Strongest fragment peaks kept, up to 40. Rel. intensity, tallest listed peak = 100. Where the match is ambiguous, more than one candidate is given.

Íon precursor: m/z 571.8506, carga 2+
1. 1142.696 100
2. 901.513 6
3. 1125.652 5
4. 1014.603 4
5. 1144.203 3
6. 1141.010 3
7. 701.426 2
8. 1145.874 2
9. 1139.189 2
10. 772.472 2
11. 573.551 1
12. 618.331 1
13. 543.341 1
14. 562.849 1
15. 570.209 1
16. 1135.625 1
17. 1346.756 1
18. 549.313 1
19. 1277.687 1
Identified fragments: y6 = 701.43, y7 = 772.47, y8 = 901.51, y9 = 1014.60, precursor-H2O++ = 562.85, precursor = 1142.70
Shortlist:
1. KLEAGVERIK [85%]
2. KLEALQKALE [5%]
The fragments do not clearly separate these candidates.
Chemical formula: C50H91N15O15
Monoisotopic mass: 1141.6819 Da
Error: +4.1 ppm
Bond coverage: 4 of 9
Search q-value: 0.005
From protein: Guanine nucleotide-binding protein G(I)/G(S)/G(O) subunit gamma-10 (GNG10, P50151)
Residues: 18-27
Organism: Homo sapiens
Neutral mass: 1141.687 Da
Order taken from the database: G5-K10

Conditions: Organism(s): Homo sapiens. Sample details: material: pancreatic islets; clinical group: non-diabetic donor; treatment: none (untreated); extract: HLA class I-bound peptides (W6/32 immunoprecipitation). The peptides under study were measured in the absence of a protease digestion step. Acquisition was done on timsTOF SCP.